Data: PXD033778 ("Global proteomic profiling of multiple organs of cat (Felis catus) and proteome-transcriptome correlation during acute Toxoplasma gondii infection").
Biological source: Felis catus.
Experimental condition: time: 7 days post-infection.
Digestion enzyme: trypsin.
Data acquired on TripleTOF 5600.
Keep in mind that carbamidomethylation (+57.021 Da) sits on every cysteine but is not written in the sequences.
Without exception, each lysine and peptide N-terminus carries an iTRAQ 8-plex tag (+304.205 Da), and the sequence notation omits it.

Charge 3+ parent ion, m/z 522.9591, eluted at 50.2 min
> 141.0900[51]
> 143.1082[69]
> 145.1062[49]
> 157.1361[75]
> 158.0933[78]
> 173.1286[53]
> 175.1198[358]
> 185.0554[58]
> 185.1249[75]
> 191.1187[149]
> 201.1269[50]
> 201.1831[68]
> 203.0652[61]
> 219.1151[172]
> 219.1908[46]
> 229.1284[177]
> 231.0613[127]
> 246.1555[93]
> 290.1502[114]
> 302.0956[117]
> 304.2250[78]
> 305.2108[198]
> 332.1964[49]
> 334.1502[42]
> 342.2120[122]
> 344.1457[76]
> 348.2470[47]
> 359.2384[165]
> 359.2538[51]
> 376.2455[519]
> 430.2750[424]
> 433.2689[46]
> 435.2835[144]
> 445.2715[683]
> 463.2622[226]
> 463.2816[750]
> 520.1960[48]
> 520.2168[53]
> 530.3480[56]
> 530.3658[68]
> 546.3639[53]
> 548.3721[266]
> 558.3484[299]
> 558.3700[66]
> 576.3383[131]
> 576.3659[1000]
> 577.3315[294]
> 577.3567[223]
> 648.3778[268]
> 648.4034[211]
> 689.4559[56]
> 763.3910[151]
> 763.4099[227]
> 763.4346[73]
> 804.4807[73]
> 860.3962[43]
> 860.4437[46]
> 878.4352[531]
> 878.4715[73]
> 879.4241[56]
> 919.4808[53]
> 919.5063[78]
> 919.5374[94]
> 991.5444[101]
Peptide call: ASLIDDAFALAR
How sure: almost certain, 99%
Molecular formula: C63[13C]7H115N18[15N]O21; Theoretical neutral mass: 1565.8720 Da; Precursor error: -10.5 ppm; Share of listed intensity explained: 70%; From protein: Aminopeptidase (ENPEP, A0ABI7YXB6); Location: 651-662; Observed mass: 1565.855 Da; Residues the ladder does not order: none
Peak labels:
> 141.0900[51] (n/a)
> 143.1082[69] (n/a)
> 145.1062[49] (n/a)
> 157.1361[75] (n/a)
> 158.0933[78] (y1-NH3)
> 173.1286[53] (n/a)
> 175.1198[358] (y1)
> 185.0554[58] (n/a)
> 185.1249[75] (n/a)
> 191.1187[149] (n/a)
> 201.1269[50] (n/a)
> 201.1831[68] (n/a)
> 203.0652[61] (int. DD-CO)
> 219.1151[172] (n/a)
> 219.1908[46] (n/a)
> 229.1284[177] (y2-NH3)
> 231.0613[127] (int. DD)
> 246.1555[93] (y2)
> 290.1502[114] (int. AFA)
> 302.0956[117] (int. DDA)
> 304.2250[78] (n/a)
> 305.2108[198] (tag ion)
> 332.1964[49] (int. FAL)
> 334.1502[42] (n/a)
> 342.2120[122] (y3-NH3)
> 344.1457[76] (int. IDD)
> 348.2470[47] (n/a)
> 359.2384[165] (y3)
> 359.2538[51] (n/a)
> 376.2455[519] (b1)
> 430.2750[424] (y4)
> 433.2689[46] (n/a)
> 435.2835[144] (a2)
> 445.2715[683] (b2-H2O)
> 463.2622[226] (n/a)
> 463.2816[750] (b2)
> 520.1960[48] (n/a)
> 520.2168[53] (n/a)
> 530.3480[56] (n/a)
> 530.3658[68] (n/a)
> 546.3639[53] (n/a)
> 548.3721[266] (a3)
> 558.3484[299] (b3-H2O)
> 558.3700[66] (n/a)
> 576.3383[131] (n/a)
> 576.3659[1000] (b3)
> 577.3315[294] (n/a)
> 577.3567[223] (y5)
> 648.3778[268] (y6)
> 648.4034[211] (n/a)
> 689.4559[56] (b4)
> 763.3910[151] (n/a)
> 763.4099[227] (y7)
> 763.4346[73] (n/a)
> 804.4807[73] (b5)
> 860.3962[43] (n/a)
> 860.4437[46] (n/a)
> 878.4352[531] (y8)
> 878.4715[73] (n/a)
> 879.4241[56] (n/a)
> 919.4808[53] (n/a)
> 919.5063[78] (b6)
> 919.5374[94] (n/a)
> 991.5444[101] (n/a)